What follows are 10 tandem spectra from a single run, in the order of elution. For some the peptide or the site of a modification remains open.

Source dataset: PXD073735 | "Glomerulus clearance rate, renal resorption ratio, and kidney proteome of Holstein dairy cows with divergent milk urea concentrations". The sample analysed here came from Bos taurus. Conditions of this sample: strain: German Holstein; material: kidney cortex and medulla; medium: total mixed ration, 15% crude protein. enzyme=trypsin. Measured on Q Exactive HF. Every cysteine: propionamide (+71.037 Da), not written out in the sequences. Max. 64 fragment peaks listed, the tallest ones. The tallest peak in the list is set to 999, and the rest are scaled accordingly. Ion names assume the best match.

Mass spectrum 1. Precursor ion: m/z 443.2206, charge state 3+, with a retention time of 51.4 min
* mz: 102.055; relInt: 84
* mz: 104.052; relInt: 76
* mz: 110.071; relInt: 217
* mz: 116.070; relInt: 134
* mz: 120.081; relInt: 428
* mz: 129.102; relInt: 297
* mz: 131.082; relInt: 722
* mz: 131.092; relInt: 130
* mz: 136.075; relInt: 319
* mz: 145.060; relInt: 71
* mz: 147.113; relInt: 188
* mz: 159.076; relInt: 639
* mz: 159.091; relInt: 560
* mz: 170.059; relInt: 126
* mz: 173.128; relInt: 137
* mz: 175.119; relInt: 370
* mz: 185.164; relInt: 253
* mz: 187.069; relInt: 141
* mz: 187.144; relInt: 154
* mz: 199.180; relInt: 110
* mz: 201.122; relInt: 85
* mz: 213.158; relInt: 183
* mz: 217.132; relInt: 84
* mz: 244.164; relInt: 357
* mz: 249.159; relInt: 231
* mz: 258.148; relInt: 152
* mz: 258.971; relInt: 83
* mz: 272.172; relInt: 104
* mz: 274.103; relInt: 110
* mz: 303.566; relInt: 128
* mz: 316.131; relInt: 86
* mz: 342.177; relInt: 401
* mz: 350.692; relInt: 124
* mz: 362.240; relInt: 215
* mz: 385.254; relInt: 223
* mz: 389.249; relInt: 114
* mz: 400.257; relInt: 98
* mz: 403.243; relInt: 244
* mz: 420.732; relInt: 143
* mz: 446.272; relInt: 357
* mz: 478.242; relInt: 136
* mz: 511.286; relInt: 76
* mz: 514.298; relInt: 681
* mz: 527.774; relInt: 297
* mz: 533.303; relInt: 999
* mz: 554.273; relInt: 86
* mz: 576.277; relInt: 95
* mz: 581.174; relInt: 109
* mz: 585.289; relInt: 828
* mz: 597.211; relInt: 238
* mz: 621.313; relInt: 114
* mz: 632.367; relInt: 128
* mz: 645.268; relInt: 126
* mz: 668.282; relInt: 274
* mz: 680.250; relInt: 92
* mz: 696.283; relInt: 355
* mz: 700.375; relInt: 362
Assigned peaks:
y1 175.119
y3 389.249
y4 446.272
y5 533.303
y6 632.367
y9^2 478.242
y10^2 527.774
y11^2 585.289
b2 159.076
b3 274.103
b6 597.211
b7 696.283
y5-18^2 258.148
a2 131.082
a7 668.282
int SG 145.060
int AD 187.069
Likeliest peptide: SADVDSVVSGTLR and a sodium ion in place of a proton (+21.982 Da), position not fixed by the fragments
Assignment confidence: 0.90
Precursor neutral mass: 1326.640 Da

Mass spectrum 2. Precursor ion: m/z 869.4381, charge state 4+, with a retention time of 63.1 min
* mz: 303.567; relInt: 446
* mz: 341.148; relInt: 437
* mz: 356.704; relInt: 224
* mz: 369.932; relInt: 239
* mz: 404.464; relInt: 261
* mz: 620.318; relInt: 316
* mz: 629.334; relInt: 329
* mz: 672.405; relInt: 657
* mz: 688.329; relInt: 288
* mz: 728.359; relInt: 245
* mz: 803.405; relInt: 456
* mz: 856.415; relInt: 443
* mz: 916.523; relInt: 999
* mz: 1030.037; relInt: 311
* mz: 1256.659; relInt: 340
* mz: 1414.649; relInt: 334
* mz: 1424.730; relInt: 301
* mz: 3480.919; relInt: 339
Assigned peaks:
y6 672.405
y8 916.523
y11 1256.659
y13 1424.730
y19^2 1030.037
b8 856.415
b13 1414.649
y11-17^2 620.318
Likeliest peptide: AANKENLDPSNLM(ox)PPPNQTPAPDQPFPLSTVR isolated at M+2
Assignment confidence: 0.55
Precursor neutral mass: 3473.723 Da (M+2 peak)

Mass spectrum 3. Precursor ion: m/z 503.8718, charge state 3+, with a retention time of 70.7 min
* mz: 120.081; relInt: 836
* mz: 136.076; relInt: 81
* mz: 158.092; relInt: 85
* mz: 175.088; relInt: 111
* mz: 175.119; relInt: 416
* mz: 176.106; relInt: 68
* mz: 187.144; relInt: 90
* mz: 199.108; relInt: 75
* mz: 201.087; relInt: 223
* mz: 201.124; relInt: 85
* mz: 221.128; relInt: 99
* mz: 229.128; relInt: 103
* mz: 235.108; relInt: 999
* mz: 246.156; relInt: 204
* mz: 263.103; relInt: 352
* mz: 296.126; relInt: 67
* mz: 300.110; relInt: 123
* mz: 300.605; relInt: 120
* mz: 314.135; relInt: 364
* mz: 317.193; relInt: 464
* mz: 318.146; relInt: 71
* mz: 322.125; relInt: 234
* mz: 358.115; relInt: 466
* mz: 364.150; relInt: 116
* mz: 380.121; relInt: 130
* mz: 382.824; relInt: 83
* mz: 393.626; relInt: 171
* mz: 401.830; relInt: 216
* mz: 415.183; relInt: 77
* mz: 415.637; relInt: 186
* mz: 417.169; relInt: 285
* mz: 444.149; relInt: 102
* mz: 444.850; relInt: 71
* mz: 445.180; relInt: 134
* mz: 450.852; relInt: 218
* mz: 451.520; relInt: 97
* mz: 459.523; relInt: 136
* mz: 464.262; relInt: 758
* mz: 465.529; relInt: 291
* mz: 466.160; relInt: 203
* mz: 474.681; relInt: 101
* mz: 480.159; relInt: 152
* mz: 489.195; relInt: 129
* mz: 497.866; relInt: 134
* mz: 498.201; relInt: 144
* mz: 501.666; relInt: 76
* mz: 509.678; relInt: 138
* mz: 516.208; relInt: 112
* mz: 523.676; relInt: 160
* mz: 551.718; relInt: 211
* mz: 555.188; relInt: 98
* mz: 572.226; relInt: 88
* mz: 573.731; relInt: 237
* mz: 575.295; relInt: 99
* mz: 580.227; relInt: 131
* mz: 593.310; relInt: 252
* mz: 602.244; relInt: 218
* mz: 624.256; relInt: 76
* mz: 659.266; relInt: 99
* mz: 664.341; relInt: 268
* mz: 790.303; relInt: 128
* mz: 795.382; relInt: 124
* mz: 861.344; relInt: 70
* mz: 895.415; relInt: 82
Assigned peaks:
y1 175.119
y2 246.156
y3 317.193
y4 464.262
y5 593.310
y6 664.341
y7 795.382
y8^2 474.681
y10^2 573.731
y10^3 382.824
y11^2 624.256
y12^3 465.529
b2 263.103
b3 364.150
y1-17 158.092
y2-17 229.128
y5-18 575.295
a2 235.108
precursor-18^3 497.866
precursor-17^3 498.201
int TP 199.108
int AE 201.087
imm. F 120.081
Likeliest peptide: DFTPTDMAEFAAR with a calcium ion in place of two protons (+37.947 Da); the site is not settled
Assignment confidence: 0.90
Precursor neutral mass: 1508.594 Da

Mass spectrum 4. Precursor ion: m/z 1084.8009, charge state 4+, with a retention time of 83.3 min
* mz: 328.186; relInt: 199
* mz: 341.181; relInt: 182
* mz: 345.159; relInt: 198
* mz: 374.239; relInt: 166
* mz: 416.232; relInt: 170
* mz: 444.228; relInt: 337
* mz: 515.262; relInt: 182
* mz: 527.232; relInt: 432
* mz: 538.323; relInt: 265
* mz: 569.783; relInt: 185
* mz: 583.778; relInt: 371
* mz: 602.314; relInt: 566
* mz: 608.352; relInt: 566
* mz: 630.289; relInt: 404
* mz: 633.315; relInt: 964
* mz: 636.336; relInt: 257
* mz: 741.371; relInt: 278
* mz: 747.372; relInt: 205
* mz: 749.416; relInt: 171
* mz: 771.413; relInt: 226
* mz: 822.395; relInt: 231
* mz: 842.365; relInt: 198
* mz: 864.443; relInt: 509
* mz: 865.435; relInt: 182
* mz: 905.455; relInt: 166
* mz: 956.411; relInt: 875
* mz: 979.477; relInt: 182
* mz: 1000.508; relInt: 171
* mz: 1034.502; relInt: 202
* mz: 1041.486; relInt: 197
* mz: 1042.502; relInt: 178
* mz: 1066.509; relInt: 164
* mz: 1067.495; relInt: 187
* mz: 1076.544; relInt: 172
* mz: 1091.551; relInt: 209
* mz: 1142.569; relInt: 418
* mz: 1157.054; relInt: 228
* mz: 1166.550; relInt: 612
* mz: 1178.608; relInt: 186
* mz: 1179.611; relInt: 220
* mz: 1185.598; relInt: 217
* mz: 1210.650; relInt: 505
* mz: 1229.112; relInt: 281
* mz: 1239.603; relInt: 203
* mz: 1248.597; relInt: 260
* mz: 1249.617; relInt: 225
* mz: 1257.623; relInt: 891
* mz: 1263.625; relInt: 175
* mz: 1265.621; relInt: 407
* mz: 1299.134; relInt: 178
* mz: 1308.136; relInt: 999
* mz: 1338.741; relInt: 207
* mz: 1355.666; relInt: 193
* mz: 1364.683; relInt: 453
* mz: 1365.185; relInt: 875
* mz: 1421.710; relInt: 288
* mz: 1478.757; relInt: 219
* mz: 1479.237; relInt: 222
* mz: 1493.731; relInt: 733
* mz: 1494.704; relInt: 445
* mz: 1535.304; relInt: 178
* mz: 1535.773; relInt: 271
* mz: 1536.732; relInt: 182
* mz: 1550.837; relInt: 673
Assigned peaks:
y25^2 1478.757
y26^2 1535.304
b11 1166.550
b12 1265.621
b12-17 1248.597
Likeliest peptide: VMAQYASNITSVLCQFPSQQIATILDCHAATLQRKADR isolated at M+2
Assignment confidence: 0.35
Alternative assignments: VMAQYASNITSVLCQFPSQQ(deam)IATILDCHAATLQRKADR isolated at M+1 (prob. 0.05); VMAQYASNITSVLCQ(deam)FPSQQIATILDCHAATLQRKADR isolated at M+1 (prob. 0.05); VMAQYASNITSVLCQFPSQQIATILDCHAATLQ(deam)RKADR isolated at M+1 (prob. 0.05)
A deamidated peptide is hard to tell from a heavier isotope of the unmodified one.
Precursor neutral mass: 4335.174 Da (M+2 peak)

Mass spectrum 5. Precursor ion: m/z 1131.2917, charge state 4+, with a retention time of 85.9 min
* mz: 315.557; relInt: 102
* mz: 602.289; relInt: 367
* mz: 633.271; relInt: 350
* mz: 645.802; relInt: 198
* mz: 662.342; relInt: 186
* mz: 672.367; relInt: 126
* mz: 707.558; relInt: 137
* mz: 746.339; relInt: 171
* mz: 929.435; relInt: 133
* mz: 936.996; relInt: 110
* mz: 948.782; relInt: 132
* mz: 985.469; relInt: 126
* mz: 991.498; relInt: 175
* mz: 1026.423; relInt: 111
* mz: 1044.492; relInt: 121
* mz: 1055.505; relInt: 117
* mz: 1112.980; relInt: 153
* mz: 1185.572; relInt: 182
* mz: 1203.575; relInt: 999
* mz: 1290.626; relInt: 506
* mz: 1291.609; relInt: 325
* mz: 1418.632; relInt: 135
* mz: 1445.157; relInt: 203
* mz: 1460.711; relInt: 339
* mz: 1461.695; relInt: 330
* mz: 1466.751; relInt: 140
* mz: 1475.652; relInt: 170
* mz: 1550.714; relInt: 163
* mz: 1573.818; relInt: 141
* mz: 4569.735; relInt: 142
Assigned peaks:
y6 662.342
y9 991.498
y11 1203.575
y11^2 602.289
y12 1290.626
y12^2 645.802
y14 1460.711
y15 1573.818
y11-18 1185.572
b27-17^2 1550.714
int PSWFD 633.271
Likeliest peptide: YICPHAPVM(ox)PVTLNMNMAMPSWFDIIGLSPDSLEDETGIK isolated at M+2
Assignment confidence: 0.25
Alternative assignments: YICPHAPVMPVTLNMNMAM(ox)PSWFDIIGLSPDSLEDETGIK isolated at M+2 (prob. 0.10); YICPHAPVMPVTLNM(ox)NMAMPSWFDIIGLSPDSLEDETGIK isolated at M+2 (prob. 0.10); YICPHAPVMPVTLNMNM(ox)AMPSWFDIIGLSPDSLEDETGIK isolated at M+2 (prob. 0.10)
Too few site-determining ions to place the modification firmly.
Precursor neutral mass: 4521.138 Da (M+2 peak)

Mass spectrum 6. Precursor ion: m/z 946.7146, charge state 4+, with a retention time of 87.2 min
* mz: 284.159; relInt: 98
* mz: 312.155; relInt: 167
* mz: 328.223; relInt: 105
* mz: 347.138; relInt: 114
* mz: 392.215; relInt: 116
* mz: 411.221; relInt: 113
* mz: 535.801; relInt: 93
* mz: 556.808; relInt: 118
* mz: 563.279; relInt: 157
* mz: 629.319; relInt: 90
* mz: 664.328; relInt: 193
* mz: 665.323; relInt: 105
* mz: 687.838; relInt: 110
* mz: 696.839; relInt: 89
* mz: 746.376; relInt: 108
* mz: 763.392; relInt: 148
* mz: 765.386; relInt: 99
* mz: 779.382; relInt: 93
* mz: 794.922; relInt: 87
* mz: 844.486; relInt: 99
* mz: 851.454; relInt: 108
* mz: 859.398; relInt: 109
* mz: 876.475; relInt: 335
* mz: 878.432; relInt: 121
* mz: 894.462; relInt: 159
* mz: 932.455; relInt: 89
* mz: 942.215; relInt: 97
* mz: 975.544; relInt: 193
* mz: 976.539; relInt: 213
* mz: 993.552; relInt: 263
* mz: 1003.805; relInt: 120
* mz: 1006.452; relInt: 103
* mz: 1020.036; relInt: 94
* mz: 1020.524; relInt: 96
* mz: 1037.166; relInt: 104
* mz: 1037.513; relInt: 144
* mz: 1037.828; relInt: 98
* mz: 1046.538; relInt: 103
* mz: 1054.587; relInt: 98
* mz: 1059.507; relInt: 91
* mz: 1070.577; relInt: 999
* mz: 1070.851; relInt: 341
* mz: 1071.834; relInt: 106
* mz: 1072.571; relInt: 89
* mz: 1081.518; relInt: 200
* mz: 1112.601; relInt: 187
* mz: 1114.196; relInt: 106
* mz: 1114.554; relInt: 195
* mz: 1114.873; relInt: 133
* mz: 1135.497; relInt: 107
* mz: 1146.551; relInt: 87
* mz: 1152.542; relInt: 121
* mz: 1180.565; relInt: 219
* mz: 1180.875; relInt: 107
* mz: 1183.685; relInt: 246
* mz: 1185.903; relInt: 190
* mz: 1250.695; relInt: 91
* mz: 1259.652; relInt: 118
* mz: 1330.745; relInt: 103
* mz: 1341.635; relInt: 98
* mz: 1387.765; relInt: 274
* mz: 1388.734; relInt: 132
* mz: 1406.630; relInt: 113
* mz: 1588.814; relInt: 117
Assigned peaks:
y4 392.215
y6 563.279
y7 664.328
y8 763.392
y9 876.475
y10 975.544
y11 1112.601
y11^2 556.808
y12 1259.652
y15 1588.814
y15^2 794.922
y16^2 851.454
y19^2 1020.036
y30^3 1114.196
y32^3 1185.903
b3 328.223
y8-17 746.376
y10 isotope 976.539
Likeliest peptide: LLTNM(ox)TVTNDHQDMLSSYITDLFHVLVTGNGSTK isolated at M+2
Assignment confidence: 0.35
Alternative assignments: LLTNMTVTNDHQDM(ox)LSSYITDLFHVLVTGNGSTK isolated at M+2 (prob. 0.25); LLTNM(ox)TVTN(deam)DHQDMLSSYITDLFHVLVTGNGSTK isolated at M+1 (prob. 0.10); LLTN(deam)M(ox)TVTNDHQDMLSSYITDLFHVLVTGNGSTK isolated at M+1 (prob. 0.10)
Precursor neutral mass: 3782.829 Da (M+2 peak)

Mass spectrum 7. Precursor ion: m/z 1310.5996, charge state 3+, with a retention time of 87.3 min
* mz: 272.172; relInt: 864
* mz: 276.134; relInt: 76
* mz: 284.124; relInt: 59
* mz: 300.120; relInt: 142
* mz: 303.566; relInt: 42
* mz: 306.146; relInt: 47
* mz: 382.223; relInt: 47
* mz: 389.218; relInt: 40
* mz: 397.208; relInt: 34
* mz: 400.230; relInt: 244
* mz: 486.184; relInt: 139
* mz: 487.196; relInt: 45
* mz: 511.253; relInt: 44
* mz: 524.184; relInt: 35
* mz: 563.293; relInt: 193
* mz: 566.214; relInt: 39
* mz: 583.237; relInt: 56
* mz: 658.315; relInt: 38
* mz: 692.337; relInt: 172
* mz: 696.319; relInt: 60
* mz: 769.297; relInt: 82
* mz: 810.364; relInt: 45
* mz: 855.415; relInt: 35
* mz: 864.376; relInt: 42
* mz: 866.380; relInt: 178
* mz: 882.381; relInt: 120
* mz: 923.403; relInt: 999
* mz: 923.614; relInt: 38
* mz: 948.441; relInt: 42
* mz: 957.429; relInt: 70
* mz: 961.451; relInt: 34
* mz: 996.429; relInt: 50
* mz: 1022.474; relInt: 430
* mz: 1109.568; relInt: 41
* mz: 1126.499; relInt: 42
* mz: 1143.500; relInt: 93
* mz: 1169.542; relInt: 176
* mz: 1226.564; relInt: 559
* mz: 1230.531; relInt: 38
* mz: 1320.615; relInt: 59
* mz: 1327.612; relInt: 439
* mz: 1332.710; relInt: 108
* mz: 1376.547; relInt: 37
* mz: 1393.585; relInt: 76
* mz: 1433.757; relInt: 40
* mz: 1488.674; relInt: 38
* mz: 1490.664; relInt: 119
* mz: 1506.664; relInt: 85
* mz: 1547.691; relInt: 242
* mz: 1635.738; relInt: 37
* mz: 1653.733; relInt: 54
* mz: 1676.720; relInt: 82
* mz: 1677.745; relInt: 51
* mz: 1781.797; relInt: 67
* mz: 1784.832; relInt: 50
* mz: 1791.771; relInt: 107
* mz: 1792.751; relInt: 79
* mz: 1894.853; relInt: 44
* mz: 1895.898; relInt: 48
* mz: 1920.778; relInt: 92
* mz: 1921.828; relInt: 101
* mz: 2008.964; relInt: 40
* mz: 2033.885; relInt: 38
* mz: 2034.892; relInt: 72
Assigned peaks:
y2 272.172
y3 400.230
y4 563.293
y5 692.337
y6 866.380
y7 923.403
y8 1022.474
y9 1169.542
y10 1226.564
y11 1327.612
y12 1490.664
y13 1547.691
y14 1676.720
y15 1791.771
y16 1920.778
y17 2033.885
b3 284.124
b5 486.184
b6 583.237
b8 769.297
b9 882.381
b10 996.429
b11 1143.500
b12 1230.531
b13 1393.585
b14 1506.664
b15 1653.733
b16 1781.797
y3-18 382.223
b9-18 864.376
b13-17 1376.547
b14-18 1488.674
b15-18 1635.738
int FQ 276.134
int PDS 300.120
int TGF 306.146
int LFQ 389.218
int PGEL 397.208
int FSYL 511.253
int GCEY 524.184
int PGELNF 658.315
y17 isotope 2034.892
Likeliest peptide: GEPDSPGELNFSYLFQLLEDEGYTGFVGCEYQPR isolated at M+2
Assignment confidence: 0.98
Intensity explained: 85%
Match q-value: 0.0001
Precursor neutral mass: 3928.777 Da (M+2 peak)

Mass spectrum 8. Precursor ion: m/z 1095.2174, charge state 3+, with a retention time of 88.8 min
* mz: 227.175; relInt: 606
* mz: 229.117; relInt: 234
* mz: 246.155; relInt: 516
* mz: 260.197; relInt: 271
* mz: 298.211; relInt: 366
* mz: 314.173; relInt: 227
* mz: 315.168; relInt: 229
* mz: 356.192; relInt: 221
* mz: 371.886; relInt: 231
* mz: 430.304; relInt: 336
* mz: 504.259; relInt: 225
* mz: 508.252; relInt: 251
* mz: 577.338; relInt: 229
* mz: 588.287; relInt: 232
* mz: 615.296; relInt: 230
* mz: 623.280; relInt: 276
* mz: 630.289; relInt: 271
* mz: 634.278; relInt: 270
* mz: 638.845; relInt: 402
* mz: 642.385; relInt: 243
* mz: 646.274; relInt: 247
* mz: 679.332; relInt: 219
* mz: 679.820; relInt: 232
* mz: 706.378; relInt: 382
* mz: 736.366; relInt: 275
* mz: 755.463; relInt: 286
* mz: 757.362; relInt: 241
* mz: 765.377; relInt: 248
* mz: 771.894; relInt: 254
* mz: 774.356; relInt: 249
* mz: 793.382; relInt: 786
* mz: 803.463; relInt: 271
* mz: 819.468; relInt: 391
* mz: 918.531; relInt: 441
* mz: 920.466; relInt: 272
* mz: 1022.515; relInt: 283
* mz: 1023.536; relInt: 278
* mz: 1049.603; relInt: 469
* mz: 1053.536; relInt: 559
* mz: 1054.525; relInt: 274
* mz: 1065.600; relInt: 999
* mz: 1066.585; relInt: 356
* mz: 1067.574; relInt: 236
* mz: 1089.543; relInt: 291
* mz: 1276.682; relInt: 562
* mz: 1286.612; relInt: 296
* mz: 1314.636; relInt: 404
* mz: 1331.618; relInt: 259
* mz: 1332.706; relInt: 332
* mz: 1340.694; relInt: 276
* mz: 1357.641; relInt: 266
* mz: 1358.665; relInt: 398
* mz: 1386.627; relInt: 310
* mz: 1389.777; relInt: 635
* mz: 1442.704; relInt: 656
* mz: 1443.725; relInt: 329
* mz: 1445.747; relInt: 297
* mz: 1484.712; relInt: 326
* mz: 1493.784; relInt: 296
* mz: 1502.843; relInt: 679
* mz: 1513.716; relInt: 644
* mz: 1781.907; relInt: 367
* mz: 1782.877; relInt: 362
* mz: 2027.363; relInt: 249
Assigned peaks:
y2 260.197
y4 430.304
y5 577.338
y6 706.378
y7 819.468
y8 918.531
y9 1065.600
b2 227.175
b3 298.211
b11 1314.636
b14 1513.716
b14^2 757.362
y6-64 642.385
y7-64 755.463
y26-17^2 1484.712
Likeliest peptide: ILALDMEHYNNAGAFLDESLFVIEM(ox)GLLK isolated at M+1
Assignment confidence: 0.90
Intensity explained: 28%
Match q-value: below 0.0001
Precursor neutral mass: 3282.630 Da (M+1 peak)

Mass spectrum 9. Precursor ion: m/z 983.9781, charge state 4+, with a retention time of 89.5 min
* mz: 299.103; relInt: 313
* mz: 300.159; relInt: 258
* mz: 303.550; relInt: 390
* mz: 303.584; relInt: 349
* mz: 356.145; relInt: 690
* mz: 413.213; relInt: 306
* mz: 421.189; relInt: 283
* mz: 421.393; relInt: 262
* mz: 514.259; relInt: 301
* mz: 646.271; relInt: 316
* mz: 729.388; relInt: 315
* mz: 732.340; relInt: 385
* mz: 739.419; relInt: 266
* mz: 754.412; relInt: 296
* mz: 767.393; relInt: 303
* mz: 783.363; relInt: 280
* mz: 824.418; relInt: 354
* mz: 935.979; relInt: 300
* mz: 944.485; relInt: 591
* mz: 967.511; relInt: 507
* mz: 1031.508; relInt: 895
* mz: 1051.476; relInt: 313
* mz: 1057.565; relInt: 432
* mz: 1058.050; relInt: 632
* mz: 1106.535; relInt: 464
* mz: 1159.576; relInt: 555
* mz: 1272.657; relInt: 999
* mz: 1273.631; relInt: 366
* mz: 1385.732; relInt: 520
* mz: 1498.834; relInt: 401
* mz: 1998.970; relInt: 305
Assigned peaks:
y3 413.213
y4 514.259
y6 732.340
y8 944.485
y9 1031.508
y10 1159.576
y11 1272.657
y12 1385.732
y13 1498.834
y18^2 1057.565
b3 421.189
int PEE 356.145
Likeliest peptide: YAWEAFDGHGQDSSGPLPEELFLLLQSLVM(ox)ATHEK isolated at M+1
Assignment confidence: 0.90
Intensity explained: 49%
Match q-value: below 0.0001
Precursor neutral mass: 3931.883 Da (M+1 peak)

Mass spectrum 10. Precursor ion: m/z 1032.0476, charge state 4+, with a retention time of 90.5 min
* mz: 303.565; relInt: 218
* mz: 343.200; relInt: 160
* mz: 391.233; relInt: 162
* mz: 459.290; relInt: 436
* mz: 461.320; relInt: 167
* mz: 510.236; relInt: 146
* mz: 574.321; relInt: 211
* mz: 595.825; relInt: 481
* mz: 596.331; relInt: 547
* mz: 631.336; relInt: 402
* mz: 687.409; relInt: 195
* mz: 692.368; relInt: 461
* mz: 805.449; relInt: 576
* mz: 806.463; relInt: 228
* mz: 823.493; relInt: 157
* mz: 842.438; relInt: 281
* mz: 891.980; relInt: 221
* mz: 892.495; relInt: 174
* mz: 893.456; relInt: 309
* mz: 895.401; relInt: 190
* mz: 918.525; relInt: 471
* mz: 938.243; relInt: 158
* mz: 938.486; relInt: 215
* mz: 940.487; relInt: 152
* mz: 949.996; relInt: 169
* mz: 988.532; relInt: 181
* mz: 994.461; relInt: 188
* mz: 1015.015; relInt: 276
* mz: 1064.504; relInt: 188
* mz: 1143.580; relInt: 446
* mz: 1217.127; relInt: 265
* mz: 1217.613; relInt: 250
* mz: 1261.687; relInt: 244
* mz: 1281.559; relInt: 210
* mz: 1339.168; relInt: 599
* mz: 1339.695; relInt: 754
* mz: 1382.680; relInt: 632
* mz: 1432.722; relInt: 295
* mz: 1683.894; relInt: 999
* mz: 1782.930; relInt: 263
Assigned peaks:
y4 459.290
y5 574.321
y6 687.409
y14 1683.894
y14^2 842.438
y15 1782.930
y15^2 891.980
y17^2 1015.015
y20^2 1143.580
y21^2 1217.127
y23^2 1339.168
y24^2 1382.680
b7 692.368
b8 805.449
b9 918.525
b12^2 595.825
b13 1261.687
b13^2 631.336
y3-17 343.200
y16-18^2 940.487
b12^2 isotope 596.331
Likeliest peptide: LHGGVDILISNAAVSPFFGSLMDVPEEVWDKILDVNVK isolated at M+1
Assignment confidence: 0.90
Intensity explained: 66%
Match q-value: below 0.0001
Precursor neutral mass: 4124.161 Da (M+1 peak)